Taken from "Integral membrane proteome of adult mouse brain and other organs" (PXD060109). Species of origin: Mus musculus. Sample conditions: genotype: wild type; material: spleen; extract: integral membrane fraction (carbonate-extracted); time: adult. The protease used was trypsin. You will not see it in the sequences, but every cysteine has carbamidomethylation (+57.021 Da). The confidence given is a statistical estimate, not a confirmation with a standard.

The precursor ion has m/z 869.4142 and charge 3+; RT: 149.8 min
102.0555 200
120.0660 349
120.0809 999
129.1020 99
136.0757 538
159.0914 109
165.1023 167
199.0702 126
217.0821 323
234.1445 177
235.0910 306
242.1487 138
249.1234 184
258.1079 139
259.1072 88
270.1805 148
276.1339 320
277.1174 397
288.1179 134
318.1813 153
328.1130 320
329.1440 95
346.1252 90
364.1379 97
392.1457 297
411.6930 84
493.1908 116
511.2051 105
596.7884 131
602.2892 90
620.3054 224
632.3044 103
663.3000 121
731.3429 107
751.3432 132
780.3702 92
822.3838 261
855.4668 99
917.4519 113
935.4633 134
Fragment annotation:
- 120.0660: y1 +T
- 235.0910: y2 +D
- 364.1379: y3 +E
- 511.2051: y4 +F
- 780.3702: y7 +VGL
- 276.1339: b2 +FQ
- 620.3054: b6
- 751.3432: b7 +M
- 822.3838: b8 +A
- 935.4633: b9 +L
- 102.0555: y1-H2O
- 217.0821: y2-H2O
- 346.1252: y3-H2O
- 493.1908: y4-H2O
- 663.3000: y6-H2O
- 259.1072: b2-NH3
- 602.2892: b6-H2O
- 917.4519: b9-H2O
- 242.1487: int. LQ
- 249.1234: int. FE-CO
- 258.1079: int. QE
- 270.1805: int. LVG
- 277.1174: int. FE
- 288.1179: int. EAS
- 318.1813: int. GLF
- 329.1440: int. QEA
- 392.1457: int. FED
- 120.0809: imm F
- 136.0757: imm Y
Best hit: FQSSAVMALQEASEAYLVGLFEDT (confidence 90%)
Modified residues: none | Calculated mass: 2605.2258 Da | Precursor error: -1.9 ppm | Explained intensity: 81% | Bonds covered: 10 of 23 | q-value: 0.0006 | Cleavage: one end was not made by the enzyme | Residues the ladder does not order: F1-Q2, S3-V6, Q10-L17, V18-L20